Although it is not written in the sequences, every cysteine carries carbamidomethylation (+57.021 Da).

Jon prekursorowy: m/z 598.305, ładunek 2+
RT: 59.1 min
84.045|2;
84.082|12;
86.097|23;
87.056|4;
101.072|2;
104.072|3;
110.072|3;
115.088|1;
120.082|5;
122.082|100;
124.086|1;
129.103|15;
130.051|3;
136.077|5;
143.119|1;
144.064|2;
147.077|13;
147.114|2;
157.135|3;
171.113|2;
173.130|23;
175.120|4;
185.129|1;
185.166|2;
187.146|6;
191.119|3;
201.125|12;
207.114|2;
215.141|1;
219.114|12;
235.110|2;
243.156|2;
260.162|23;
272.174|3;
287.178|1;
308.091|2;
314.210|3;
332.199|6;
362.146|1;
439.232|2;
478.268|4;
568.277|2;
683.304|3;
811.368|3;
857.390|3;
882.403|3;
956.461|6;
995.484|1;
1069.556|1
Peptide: SIIAQDETYR (high)
Elemental formula: C51H82N14O19; Calculated mass: 1194.5881 Da; Intensity explained: 26%; Bonds covered: 7 of 9; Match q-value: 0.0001; Measured neutral mass: 1194.595 Da; Residues the ladder does not order: S1-I2, T8-Y9
Assigned peaks:
- 84.045: E-18 immonium
- 86.097: L/I immonium
- 101.072: Q immonium
- 136.077: Y immonium
- 173.130: a2
- 175.120: y1
- 201.125: b2
- 314.210: b3
- 439.232: y3
- 568.277: y4
- 683.304: y5
- 811.368: y6
- 882.403: y7
- 995.484: y8

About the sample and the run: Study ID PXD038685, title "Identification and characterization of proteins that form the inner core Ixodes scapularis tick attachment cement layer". Species in the dataset: Ixodes scapularis and Oryctolagus cuniculus. Laser-captured cement from skin cryosections extracted in urea buffer, reduced (TCEP), alkylated (iodoacetamide), trypsin-digested in solution; nanoflow reversed-phase C18 LC-MS/MS on Easy NanoLC II with Q Exactive, searched against tick and rabbit proteins. Sample details: extract: urea protein extract, trypsin digest. Proteins were proteolysed with trypsin. The spectra were recorded on Q Exactive HF.